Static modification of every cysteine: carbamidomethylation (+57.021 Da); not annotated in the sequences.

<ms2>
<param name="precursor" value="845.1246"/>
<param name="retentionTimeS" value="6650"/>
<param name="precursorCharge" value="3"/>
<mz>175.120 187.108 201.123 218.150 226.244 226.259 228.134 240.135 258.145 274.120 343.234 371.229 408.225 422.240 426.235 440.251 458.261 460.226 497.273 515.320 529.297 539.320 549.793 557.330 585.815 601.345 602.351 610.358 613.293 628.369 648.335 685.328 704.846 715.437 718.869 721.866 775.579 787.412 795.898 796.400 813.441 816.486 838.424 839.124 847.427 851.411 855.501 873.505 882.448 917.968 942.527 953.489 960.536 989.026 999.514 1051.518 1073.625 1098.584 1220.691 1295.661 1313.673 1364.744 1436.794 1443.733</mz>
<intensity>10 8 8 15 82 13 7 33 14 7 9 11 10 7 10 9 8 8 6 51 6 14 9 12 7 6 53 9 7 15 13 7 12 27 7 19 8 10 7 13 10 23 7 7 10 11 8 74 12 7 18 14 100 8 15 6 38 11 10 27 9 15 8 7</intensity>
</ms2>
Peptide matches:
1. VSALSVAGQADVAGSFLSGTLSPSLAK (confidence 0.99)
Formula: C111H185N29O38 | Monoisotopic mass: 2532.3435 Da | Mass error: +3.3 ppm | Bonds covered: 19 of 26 | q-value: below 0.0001 | Precursor neutral mass: 2532.352 Da
Peaks accounted for:
218.150  y2
515.320  y5
602.351  y6
715.437  y7
816.486  y8
873.505  y9
960.536  y10
1073.625  y11
1220.691  y12
1364.744  y14
989.026  y21++
187.108  b2
258.145  b3
371.229  b4
458.261  b5
557.330  b6
628.369  b7
813.441  b9
999.514  b11
1098.584  b12
1313.673  b15
201.123  y2-NH3
855.501  y9-H2O
942.527  y10-H2O
240.135  b3-H2O
440.251  b5-H2O
539.320  b6-H2O
610.358  b7-H2O
1295.661  b15-H2O
343.234  a4
839.124  p-H2O+++
228.134  int VAG

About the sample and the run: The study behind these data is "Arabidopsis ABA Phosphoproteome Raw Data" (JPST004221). The biological material was derived from Arabidopsis thaliana. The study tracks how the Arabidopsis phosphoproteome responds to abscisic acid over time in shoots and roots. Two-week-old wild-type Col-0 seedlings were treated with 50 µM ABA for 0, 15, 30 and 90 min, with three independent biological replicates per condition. The sample: strain: Col-0; genotype: wild type; material: shoot; treatment: abscisic acid (ABA); dose: 50 µM; time: 90 min; extract: phosphopeptide enrichment (HAMMOC). Digest: trypsin. Peptides were fragmented with HCD and the spectra were recorded on Q Exactive.